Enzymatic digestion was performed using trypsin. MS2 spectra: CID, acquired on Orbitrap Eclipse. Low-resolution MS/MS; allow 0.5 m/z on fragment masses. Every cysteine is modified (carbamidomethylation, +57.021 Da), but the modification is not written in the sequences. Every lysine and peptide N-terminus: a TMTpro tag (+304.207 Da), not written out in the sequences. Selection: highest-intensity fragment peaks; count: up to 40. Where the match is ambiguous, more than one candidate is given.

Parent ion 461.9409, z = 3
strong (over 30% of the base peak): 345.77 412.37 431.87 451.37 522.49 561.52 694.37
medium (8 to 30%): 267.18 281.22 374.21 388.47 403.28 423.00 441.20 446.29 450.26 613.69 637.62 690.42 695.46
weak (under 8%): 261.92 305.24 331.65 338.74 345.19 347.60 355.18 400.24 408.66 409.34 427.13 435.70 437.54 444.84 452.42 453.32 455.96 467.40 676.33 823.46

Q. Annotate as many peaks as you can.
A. y1 +K 451.37, y2 +A 522.49, y2^2 261.92, y3^2 +S 305.24, y5 +DV 823.46, y5^2 412.37, y6^2 +G 441.20, b3 +QAG 561.52, b3^2 281.22, b4 +D 676.33, b4^2 338.74, b5^2 +V 388.47, b6^2 +S 431.87, y5-H2O^2 403.28, b6-H2O^2 423.00, y1 iso1 452.42

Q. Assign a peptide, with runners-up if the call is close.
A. QAGDVSAK (confidence 0.95)

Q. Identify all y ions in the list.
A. y1, y2, y3, y5 and y6.

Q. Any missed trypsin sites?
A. None present.